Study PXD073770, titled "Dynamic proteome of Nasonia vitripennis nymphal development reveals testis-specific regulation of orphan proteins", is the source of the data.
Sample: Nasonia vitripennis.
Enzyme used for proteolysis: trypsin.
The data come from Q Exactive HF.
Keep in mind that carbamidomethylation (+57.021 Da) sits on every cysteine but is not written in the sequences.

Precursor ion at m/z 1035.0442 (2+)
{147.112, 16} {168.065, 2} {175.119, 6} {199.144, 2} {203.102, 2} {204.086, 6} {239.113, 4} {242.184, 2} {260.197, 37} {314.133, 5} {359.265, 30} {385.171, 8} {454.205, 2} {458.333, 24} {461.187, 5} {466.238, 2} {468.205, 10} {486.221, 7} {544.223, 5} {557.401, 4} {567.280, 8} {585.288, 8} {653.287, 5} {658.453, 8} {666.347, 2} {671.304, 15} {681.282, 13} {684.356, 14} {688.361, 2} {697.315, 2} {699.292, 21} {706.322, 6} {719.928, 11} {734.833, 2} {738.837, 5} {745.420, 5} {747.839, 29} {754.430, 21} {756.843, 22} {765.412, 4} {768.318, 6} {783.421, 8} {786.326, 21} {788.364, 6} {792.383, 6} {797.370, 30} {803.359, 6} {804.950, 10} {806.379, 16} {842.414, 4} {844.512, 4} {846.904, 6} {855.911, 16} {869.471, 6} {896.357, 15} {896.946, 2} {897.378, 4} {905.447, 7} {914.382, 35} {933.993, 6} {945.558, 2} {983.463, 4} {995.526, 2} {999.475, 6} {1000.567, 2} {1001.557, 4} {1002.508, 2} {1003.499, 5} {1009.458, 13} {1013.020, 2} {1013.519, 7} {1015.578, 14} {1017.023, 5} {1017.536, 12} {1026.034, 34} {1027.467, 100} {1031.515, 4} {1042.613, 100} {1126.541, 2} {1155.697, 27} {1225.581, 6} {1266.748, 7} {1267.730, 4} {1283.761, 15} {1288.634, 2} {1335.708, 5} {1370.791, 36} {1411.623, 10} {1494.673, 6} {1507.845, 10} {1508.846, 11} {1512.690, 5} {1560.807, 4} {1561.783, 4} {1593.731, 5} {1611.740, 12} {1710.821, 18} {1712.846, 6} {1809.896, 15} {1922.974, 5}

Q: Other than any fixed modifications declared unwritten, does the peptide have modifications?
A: None to report.

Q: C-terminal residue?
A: Lysine [K].

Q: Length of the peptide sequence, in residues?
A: Peptide length = 19 residues.

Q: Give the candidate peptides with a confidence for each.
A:
#1 TTEETHSQLPTGETVVVLK, probability 0.99

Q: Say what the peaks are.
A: 147.112 is y(1), 260.197 is y(2), 359.265 is y(3), 458.333 is y(4), 557.401 is y(5), 658.453 is y(6), 844.512 is y(8), 945.558 is y(9), 1042.613 is y(10), 1155.697 is y(11), 1283.761 is y(12), 1370.791 is y(13), 1507.845 is y(14), 754.430 is y(14)²⁺, 804.950 is y(15)²⁺, 869.471 is y(16)²⁺, 933.993 is y(17)²⁺, 203.102 is b(2), 461.187 is b(4), 699.292 is b(6), 786.326 is b(7), 914.382 is b(8), 1027.467 is b(9), 1411.623 is b(13), 706.322 is b(13)²⁺, 1512.690 is b(14), 756.843 is b(14)²⁺, 1611.740 is b(15), 806.379 is b(15)²⁺, 1710.821 is b(16), 855.911 is b(16)²⁺, 1809.896 is b(17), 905.447 is b(17)²⁺, 1922.974 is b(18), 242.184 is y(2)-H2O, 745.420 is y(14)-H2O²⁺, 314.133 is b(3)-H2O, 544.223 is b(5)-H2O, 681.282 is b(6)-H2O, 768.318 is b(7)-H2O, 1009.458 is b(9)-H2O, 697.315 is b(13)-H2O²⁺, 1494.673 is b(14)-H2O, 747.839 is b(14)-H2O²⁺, 1593.731 is b(15)-H2O, 797.370 is b(15)-H2O²⁺, 846.904 is b(16)-H2O²⁺, 999.475 is a(9), 1026.034 is p-H2O²⁺, 199.144 is internal VV, 239.113 is internal TH, 385.171 is internal PTGE, 454.205 is internal THSQ, 466.238 is internal HSQL, 486.221 is internal PTGET, 585.288 is internal PTGETV, 1508.846 is y(14) iso1